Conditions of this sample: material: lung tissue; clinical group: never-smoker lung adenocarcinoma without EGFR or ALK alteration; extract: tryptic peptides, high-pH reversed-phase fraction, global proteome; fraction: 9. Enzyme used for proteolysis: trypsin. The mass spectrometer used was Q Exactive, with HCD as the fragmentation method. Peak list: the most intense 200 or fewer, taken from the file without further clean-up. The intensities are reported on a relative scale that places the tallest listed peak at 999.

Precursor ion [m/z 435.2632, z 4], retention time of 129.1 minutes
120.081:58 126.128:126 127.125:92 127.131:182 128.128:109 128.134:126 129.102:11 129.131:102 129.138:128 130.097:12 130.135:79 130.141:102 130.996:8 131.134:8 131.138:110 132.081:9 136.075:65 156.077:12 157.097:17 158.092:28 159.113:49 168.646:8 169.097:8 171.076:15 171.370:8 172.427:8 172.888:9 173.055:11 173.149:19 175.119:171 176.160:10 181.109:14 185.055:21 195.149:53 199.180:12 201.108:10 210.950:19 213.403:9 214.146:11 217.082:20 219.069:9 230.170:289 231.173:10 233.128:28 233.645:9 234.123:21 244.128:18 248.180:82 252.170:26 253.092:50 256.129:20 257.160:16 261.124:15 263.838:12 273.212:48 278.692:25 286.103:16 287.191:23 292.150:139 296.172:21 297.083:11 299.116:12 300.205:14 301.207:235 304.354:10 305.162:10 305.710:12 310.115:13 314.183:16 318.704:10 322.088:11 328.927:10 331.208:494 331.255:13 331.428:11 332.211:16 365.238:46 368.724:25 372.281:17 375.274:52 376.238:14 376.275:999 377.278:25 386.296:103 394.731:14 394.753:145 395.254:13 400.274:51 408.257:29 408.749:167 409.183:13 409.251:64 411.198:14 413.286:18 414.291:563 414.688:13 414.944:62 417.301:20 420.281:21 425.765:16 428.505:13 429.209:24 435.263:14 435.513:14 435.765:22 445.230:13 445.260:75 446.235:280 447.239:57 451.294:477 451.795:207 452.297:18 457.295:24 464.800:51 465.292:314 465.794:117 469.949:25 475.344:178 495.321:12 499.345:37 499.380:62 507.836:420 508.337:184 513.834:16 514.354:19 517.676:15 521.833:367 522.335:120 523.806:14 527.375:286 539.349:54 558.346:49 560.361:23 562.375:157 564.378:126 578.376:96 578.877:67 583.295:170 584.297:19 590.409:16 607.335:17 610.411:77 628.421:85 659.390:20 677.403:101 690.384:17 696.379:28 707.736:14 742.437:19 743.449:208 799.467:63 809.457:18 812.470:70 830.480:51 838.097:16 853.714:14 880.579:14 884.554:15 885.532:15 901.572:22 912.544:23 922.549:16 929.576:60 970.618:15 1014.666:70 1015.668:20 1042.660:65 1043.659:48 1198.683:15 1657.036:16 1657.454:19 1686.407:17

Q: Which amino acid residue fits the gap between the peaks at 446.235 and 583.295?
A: Delta = 137.060; match: histidine (H) (residue mass 137.059).

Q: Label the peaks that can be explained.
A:
mz,ion
126.128,tag reporter
127.125,tag reporter
127.131,tag reporter
128.128,tag reporter
128.134,tag reporter
129.131,tag reporter
129.138,tag reporter
130.135,tag reporter
130.141,tag reporter
131.134,tag reporter
131.138,tag reporter
136.075,imm Y
158.092,y1-NH3
175.119,y1
230.170,whole tag
231.173,whole tag M+1
257.160,y2-NH3
278.692,b3++
287.191,b1
292.150,y5++
310.115,int(HDG)
314.183,y3-NH3
318.704,b4-NH3++
331.208,y3
332.211,y3 M+1
372.281,a2
400.274,b2
408.749,b5++
409.183,int(HDGV)
409.251,b5++ M+1
429.209,y4-NH3
435.263,precursor++++
435.513,precursor++++ M+1
435.765,precursor++++ M+2
446.235,y4
447.239,y4 M+1
465.292,b6++
465.794,b6++ M+1
469.949,b10+++
521.833,b7++
522.335,b7++ M+1
539.349,b3-NH3
578.376,b8++
578.877,b8++ M+1
583.295,y5
584.297,y5 M+1
696.379,y6
799.467,b5-NH3
809.457,y7
912.544,b6-NH3
922.549,y8
929.576,b6
1014.666,a7
1015.668,a7 M+1
1042.660,b7
1043.659,b7 M+1

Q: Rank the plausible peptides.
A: (+229.16)-GLRPYLLIHDGVR [99%]

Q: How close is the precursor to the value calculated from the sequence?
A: The calculated m/z is 435.2636, so the error is -0.9 ppm.